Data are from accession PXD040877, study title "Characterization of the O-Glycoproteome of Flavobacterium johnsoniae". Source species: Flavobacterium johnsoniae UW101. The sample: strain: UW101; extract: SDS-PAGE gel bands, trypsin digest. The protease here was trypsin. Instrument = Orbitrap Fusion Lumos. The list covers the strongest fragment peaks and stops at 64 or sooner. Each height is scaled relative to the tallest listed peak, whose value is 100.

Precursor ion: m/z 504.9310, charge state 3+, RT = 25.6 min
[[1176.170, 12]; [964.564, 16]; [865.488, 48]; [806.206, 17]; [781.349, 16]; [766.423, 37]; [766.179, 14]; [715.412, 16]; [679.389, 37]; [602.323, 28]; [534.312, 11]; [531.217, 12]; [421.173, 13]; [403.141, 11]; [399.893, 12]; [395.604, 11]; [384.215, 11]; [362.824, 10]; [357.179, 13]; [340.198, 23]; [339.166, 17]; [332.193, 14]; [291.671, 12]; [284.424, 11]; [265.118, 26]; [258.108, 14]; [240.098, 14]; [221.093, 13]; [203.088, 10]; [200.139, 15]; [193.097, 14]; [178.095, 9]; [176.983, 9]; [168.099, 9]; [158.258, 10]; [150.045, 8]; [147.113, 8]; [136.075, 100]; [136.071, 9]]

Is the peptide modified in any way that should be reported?
Nope.

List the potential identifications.
AGYEQVVSPHIGQK (0.99)

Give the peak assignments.
m/z 136.075: immonium Y
m/z 147.113: y1
m/z 193.097: int. GY-CO
m/z 221.093: int. GY
m/z 240.098: int. EQ-H2O
m/z 258.108: int. EQ
m/z 291.671: y5++
m/z 332.193: y3
m/z 339.166: int. EQV-H2O
m/z 340.198: y6++
m/z 357.179: int. EQV
m/z 421.173: b4
m/z 531.217: b5-H2O
m/z 602.323: y11-H2O++
m/z 679.389: y6
m/z 766.423: y7
m/z 865.488: y8
m/z 964.564: y9

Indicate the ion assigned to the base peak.
The m/z 136.075 peak is immonium Y, meaning the immonium ion of tyrosine.

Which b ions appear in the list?
b4.